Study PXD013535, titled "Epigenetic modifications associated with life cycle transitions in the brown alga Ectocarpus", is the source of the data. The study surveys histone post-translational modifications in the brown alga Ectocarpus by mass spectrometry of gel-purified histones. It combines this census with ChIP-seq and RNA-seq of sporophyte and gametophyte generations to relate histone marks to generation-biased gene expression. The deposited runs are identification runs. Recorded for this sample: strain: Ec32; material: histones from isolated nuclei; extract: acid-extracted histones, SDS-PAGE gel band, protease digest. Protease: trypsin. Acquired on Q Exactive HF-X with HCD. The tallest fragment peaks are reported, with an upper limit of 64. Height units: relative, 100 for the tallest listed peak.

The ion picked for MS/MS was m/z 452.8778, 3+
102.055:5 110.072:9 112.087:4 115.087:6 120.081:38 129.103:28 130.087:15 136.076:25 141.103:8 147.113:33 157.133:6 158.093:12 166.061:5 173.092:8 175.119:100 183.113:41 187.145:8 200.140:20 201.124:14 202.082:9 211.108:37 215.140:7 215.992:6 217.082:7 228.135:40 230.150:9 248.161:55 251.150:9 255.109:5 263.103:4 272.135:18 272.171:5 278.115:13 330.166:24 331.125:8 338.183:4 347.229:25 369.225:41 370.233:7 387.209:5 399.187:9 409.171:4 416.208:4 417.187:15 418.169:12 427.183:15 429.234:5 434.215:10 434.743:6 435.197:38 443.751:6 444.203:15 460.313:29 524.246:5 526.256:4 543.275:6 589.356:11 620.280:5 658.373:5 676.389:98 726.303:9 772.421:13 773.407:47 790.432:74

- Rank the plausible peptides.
  1. IHSGESDFDPPR - 99%

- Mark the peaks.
    175.12 y1
  272.17 y2
  369.23 y3
  417.19 y7^2+
  251.15 b2
  338.18 b3
  524.25 b5
  726.30 b7
  158.09 y1-NH3
  102.06 imm(E)
  110.07 imm(H)
  112.09 imm(R-NH3)
  120.08 imm(F)
Probably mixed in: LNSELVTK/2 at m/z 452.26, with y1 147.11, b2 228.14, y2 248.16, y3 347.23, y4 460.31, y5 589.36, y6 676.39, y7 790.43